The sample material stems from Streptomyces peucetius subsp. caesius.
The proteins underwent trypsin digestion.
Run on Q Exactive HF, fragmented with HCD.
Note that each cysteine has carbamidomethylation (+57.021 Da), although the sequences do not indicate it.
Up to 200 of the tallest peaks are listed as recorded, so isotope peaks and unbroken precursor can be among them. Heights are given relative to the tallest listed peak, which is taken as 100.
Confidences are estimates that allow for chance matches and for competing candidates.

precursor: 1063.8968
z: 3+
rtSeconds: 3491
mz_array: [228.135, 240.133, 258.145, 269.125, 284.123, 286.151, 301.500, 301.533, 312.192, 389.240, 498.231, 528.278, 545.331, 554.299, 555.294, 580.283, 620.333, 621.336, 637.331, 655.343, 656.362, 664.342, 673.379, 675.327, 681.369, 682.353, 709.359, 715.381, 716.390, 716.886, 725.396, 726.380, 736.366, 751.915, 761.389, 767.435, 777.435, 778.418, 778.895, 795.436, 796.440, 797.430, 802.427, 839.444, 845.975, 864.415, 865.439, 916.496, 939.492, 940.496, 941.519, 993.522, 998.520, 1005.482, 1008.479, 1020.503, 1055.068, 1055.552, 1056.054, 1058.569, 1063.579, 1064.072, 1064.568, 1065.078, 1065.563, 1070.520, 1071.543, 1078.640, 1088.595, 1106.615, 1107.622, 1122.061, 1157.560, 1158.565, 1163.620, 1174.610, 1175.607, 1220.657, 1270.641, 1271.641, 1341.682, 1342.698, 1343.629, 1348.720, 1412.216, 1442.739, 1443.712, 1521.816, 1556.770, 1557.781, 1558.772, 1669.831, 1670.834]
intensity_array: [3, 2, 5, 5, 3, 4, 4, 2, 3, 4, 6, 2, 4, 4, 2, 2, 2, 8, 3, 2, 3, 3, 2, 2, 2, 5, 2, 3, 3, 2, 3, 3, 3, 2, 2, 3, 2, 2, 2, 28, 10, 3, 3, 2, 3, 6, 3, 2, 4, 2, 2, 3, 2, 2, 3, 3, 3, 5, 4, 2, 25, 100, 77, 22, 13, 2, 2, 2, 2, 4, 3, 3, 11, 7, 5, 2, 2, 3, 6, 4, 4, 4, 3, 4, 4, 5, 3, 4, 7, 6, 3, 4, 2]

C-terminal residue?
Lysine (K)

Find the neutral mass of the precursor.
The neutral mass is 3188.669 Da, from (m/z − 1.00728) × 3.

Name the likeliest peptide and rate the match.
ERPDALLPTLGGQTALNTAISMHEQGVLEK
Match probability: 99%
Close rivals: nothing close

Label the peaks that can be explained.
| m/z | ion |
|---|---|
| 389.24 | y3 |
| 545.33 | y5 |
| 673.38 | y6 |
| 802.43 | y7 |
| 939.49 | y8 |
| 1070.52 | y9 |
| 1157.56 | y10 |
| 1270.64 | y11 |
| 1341.68 | y12 |
| 1442.74 | y13 |
| 1556.77 | y14 |
| 778.90 | y14^2 |
| 1669.83 | y15 |
| 286.15 | b2 |
| 498.23 | b4 |
| 682.35 | b6 |
| 795.44 | b7 |
| 993.52 | b9 |
| 1106.62 | b10 |
| 1163.62 | b11 |
| 1220.66 | b12 |
| 1348.72 | b13 |
| 725.40 | b14^2 |
| 258.15 | y2-H2O |
| 656.36 | y6-NH3 |
| 1005.48 | y19-NH3^2 |
| 1521.82 | y29-H2O^2 |
| 269.13 | b2-NH3 |
| 664.34 | b6-H2O |
| 777.44 | b7-H2O |
| 778.42 | b7-NH3 |
| 1088.60 | b10-H2O |
| 716.39 | b14-H2O^2 |
| 751.92 | b15-H2O^2 |
| 916.50 | b18-NH3^2 |
| 1342.70 | b26-H2O^2 |
| 767.44 | a7 |
| 228.14 | int(LN) |
| 284.12 | int(PDA) |
| 312.19 | int(LPT) |
| 716.89 | b14-H2O^2+i |
| 796.44 | b7+i |
| 940.50 | y8+i |
| 1107.62 | b10+i |
| 1158.57 | y10+i |
| 1271.64 | y11+i |
| 1557.78 | y14+i |
| 1558.77 | y14+2i |
| 1670.83 | y15+i |

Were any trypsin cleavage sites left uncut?
None were missed.

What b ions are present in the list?
b2, b4, b6, b7, b9, b10, b11, b12, b13 and b14.

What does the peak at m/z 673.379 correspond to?
At m/z 673.379 the ion is y6, which denotes the last 6 residues (QGVLEK), charge 1+.

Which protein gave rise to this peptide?
Carbamoyl phosphate synthase large chain (carB, A0ABY6I2E7), residues 81 to 110.